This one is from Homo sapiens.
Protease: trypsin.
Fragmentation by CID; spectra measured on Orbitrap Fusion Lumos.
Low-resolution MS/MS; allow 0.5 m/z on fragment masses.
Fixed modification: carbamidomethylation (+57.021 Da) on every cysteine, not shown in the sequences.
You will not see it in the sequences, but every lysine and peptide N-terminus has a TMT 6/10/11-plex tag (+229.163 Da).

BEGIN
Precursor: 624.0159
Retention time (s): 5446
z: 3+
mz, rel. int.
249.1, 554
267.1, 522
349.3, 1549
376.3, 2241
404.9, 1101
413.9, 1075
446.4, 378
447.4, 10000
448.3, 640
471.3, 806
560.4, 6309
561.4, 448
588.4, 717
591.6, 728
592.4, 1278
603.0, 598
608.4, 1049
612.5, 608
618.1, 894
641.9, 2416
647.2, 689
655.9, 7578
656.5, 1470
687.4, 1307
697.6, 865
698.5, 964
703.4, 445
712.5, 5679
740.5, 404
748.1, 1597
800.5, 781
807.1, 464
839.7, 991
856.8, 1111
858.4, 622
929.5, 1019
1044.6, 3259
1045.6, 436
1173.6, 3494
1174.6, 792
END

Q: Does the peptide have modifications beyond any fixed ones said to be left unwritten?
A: No, none.

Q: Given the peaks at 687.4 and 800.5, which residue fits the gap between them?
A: The distance between the peaks is 113.1, which fits the residue mass of leucine or isoleucine (L/I), 113.1.

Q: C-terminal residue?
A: Residue: lysine (K).

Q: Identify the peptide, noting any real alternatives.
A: NLTELEDEHLAK
Match probability: 99%

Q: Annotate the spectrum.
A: 376.3 (y1 +K) | 447.4 (y2 +A) | 560.4 (y3 +L) | 697.6 (y4 +H) | 349.3 (y4^2) | 413.9 (y5^2 +E) | 471.3 (y6^2 +D) | 592.4 (y8^2 +LE) | 687.4 (b4) | 800.5 (b5 +L) | 929.5 (b6 +E) | 1044.6 (b7 +D) | 1173.6 (b8 +E) | 655.9 (b9^2 +H) | 712.5 (b10^2 +L) | 748.1 (b11^2 +A) | 698.5 (y10-H2O^2) | 703.4 (b10-H2O^2) | 618.1 (precursor-H2O^3) | 448.3 (y2 isotope) | 561.4 (y3 isotope) | 1045.6 (b7 isotope) | 1174.6 (b8 isotope)